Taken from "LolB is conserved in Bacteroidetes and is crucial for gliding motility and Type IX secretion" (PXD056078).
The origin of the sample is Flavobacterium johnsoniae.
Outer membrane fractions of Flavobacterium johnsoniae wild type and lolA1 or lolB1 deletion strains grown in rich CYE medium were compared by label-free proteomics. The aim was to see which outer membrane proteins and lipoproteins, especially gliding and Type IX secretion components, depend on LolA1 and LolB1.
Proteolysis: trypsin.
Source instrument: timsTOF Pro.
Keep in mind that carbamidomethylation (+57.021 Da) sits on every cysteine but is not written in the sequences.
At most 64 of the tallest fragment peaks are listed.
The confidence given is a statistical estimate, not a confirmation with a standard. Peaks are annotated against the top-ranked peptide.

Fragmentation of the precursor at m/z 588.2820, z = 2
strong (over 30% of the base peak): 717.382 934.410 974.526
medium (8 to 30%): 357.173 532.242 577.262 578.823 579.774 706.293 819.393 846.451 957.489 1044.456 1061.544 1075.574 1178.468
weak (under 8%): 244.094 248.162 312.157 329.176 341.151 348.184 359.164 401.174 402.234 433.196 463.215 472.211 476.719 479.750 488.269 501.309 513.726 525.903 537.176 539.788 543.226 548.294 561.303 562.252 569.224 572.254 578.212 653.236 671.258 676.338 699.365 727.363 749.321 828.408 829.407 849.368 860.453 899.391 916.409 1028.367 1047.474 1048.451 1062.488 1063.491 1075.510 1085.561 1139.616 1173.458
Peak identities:
- y(8), 934.410
- y(6), 706.293
- y(9)-18, 1044.456
- y(7), 819.393
- parent-17^2, 579.774
- y(5), 577.262
- b(3), 357.173
- y(9) M+1, 1063.491
- y(9), 1062.488
- a(3), 329.176
- y(8)-18, 916.409
- y(3), 348.184
- y(4), 463.215
Proposed sequence: LQDIENDNSK (0.99)
Mods: none | Calculated monoisotopic mass: 1174.5466 Da | Precursor mass error: +2.4 ppm | Cleavages seen: 7 of 9 | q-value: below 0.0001 | Protein: Lipoprotein-releasing system ATP-binding protein (SAMN05444388_105198, A0A1M5P2C2) | Residues: 71-80 | Organism: Flavobacterium johnsoniae | Neutral mass: 1174.549 Da | Residues the ladder does not order: N8-K10